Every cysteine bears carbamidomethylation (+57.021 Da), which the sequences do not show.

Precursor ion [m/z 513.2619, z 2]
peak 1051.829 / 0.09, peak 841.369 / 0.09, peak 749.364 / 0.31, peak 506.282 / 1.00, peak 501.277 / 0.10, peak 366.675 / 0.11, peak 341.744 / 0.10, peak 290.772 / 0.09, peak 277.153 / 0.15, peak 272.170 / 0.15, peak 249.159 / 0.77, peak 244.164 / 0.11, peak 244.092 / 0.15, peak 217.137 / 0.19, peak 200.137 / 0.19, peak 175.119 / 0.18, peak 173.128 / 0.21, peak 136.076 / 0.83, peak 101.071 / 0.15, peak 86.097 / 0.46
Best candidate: YLQDPHPR
Match probability: 0.95
PTMs: none | Molecular formula: C46H68N14O13 | Precursor mass error: +0.2 ppm | Intensity explained: 78% | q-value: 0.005 | From protein: Uncharacterized protein (PSYICH_LOCUS3710, A0A9P0CPN2)
Fragment matches: 86.10 imm(L/I) | 101.07 imm(Q) | 136.08 imm(Y) | 175.12 y(1) | 244.09 int(QD) | 249.16 a(2) | 272.17 y(2) | 277.15 b(2) | 366.68 y(6)-NH3^2+ | 506.28 y(4) | 749.36 y(6)

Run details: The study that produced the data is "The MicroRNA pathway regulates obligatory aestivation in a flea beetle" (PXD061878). Organism of origin: Psylliodes chrysocephalus. Recorded for this sample: material: whole body, adult females (pool of 4). Digestion: trypsin. Instrument: Q Exactive; fragmentation: HCD.